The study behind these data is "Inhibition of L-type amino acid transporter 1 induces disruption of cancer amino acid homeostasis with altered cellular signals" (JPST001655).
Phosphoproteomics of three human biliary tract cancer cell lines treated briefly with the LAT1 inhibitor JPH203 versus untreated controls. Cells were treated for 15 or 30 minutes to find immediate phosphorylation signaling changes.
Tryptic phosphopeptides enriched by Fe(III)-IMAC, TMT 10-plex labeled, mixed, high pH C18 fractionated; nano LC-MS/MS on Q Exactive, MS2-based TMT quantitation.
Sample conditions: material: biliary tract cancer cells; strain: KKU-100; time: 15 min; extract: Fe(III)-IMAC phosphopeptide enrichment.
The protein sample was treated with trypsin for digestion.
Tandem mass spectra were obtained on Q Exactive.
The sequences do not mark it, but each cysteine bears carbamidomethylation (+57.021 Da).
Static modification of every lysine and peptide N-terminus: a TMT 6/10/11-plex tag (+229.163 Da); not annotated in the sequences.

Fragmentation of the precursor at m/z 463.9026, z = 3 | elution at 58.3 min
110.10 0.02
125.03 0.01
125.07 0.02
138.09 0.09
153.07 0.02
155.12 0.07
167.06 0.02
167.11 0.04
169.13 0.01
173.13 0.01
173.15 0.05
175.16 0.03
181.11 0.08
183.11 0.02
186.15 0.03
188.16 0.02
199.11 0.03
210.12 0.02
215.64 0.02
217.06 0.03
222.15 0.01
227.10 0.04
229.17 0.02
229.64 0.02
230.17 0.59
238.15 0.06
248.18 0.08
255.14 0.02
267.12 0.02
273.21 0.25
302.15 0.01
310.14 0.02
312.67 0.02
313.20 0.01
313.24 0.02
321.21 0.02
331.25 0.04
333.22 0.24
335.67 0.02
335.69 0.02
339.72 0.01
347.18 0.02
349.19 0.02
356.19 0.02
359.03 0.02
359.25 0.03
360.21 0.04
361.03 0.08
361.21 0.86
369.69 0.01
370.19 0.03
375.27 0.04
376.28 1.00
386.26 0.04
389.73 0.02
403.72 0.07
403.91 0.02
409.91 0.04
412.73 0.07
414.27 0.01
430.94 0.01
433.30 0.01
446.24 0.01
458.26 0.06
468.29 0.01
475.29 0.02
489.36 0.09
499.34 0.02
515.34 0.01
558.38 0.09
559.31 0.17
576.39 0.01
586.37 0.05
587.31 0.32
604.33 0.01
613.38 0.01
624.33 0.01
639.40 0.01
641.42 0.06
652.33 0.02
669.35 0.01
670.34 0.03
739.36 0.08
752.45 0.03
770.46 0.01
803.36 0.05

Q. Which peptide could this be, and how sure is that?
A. MPEM[Oxidation]S[Phospho]IK (prob. 0.99)

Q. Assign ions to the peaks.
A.
mz,ion
376.28,y1
361.21,b1
230.17,cleaved tag
587.31,b3
333.22,a1
559.31,a3
489.36,y2
558.38,y3-H3PO4
458.26,b2
803.36,b5-H3PO4
227.10,internal PE
359.25,y1-NH3
670.34,b4-CH4SO
199.11,internal PE-CO

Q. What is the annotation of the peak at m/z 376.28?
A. The m/z 376.28 peak is y1, meaning the last residue (K), charge 1+.